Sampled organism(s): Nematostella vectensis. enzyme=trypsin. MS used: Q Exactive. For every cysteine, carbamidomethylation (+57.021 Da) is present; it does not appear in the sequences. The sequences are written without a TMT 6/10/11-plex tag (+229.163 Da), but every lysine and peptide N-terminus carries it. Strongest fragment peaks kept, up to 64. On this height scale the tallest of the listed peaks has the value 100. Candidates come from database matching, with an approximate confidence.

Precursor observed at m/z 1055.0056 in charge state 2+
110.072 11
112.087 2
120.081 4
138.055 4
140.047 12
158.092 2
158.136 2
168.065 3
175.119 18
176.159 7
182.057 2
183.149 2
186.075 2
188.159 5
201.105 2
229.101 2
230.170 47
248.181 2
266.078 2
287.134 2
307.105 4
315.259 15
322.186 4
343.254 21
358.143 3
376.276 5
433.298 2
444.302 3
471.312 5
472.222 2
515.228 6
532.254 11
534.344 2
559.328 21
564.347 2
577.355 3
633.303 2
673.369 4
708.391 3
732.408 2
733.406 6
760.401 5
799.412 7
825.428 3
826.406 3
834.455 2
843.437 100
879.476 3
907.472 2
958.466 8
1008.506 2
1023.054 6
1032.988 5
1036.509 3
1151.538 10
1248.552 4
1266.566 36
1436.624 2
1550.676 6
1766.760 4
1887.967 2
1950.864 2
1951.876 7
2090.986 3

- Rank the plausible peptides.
  ITDNSFEDDPLTPMER
Confidence in the match: secure, 99%

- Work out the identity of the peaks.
  112.087 → imm R-NH3
120.081 → imm F
158.092 → y1-NH3
175.119 → y1
201.105 → int(PM-CO)
229.101 → int(PM)
230.170 → tag ion
287.134 → y2-NH3
315.259 → a1
343.254 → b1
358.143 → int(PME)
444.302 → b2
515.228 → y4-NH3
532.254 → y4
559.328 → b3
633.303 → y5
673.369 → b4
732.408 → a5
760.401 → b5
825.428 → y7-H2O
826.406 → y7-NH3
843.437 → y7
879.476 → a6
907.472 → b6
958.466 → y8
1036.509 → b7
1151.538 → b8
1248.552 → b9-H2O
1266.566 → b9
1436.624 → y12
1550.676 → y13
1766.760 → y15